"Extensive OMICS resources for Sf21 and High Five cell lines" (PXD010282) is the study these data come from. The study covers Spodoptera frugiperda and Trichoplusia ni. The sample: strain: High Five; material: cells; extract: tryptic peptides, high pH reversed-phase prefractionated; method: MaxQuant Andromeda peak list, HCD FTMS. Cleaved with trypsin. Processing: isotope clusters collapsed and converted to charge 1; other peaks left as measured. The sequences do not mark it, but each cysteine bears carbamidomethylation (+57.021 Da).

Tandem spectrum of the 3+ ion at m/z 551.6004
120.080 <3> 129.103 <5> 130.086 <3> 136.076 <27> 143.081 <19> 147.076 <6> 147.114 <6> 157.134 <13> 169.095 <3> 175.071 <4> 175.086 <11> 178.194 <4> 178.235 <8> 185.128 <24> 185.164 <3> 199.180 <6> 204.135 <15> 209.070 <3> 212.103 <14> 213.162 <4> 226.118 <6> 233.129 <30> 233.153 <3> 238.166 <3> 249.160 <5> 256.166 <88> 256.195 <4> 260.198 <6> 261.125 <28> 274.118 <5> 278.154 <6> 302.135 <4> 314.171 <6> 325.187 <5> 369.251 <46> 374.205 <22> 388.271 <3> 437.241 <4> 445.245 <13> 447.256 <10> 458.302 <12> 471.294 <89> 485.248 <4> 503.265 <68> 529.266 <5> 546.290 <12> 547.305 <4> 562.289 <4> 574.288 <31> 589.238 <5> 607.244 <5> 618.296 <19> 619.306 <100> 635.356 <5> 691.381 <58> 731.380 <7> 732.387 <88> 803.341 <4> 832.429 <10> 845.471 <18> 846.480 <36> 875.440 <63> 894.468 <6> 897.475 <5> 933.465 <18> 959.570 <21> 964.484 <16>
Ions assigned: 147.114 y1 | 278.154 y2 | 503.265 y4 | 618.296 y5 | 731.380 y6 | 832.429 y7 | 933.465 y8 | 175.071 b2 | 607.244 b6 | 129.103 y1-H2O | 130.086 y1-NH3 | 261.125 y2-NH3 | 589.238 b6-H2O | 147.076 a2
Matches:
1. SSVDSMITTLDPQMK [confident]
Modified residues: none
Formula: C68H117N17O26S2
Theoretical neutral mass: 1651.7797 Da
Share of listed intensity explained: 16%
Cleavages seen: 9 of 14
Order taken from the database: V3-M6, P12-Q13